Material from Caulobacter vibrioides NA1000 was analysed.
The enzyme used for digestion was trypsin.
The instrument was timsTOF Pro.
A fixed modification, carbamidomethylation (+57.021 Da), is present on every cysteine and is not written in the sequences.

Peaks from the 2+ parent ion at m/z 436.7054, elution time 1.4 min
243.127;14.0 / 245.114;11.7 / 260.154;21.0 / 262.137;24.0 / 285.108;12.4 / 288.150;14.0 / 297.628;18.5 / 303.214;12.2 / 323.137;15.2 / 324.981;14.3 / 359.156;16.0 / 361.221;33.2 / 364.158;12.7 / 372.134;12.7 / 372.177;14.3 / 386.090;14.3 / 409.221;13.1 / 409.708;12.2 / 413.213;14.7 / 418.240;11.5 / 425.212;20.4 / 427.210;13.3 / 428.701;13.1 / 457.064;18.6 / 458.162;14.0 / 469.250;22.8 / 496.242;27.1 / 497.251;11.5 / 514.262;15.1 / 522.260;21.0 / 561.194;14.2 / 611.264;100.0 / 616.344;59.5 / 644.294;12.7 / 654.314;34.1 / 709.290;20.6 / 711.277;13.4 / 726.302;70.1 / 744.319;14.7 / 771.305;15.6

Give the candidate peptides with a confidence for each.
RMHADDK
ID confidence: 95%

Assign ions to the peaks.
y2 +DK (262.137), b2 +RM (288.150), b3 +H (425.212), b4 +A (496.242), b5 +D (611.264), b6 +D (726.302), y2-NH3 (245.114), y3-H2O (359.156), b5-NH3++ (297.628), a2 (260.154)

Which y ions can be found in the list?
y2.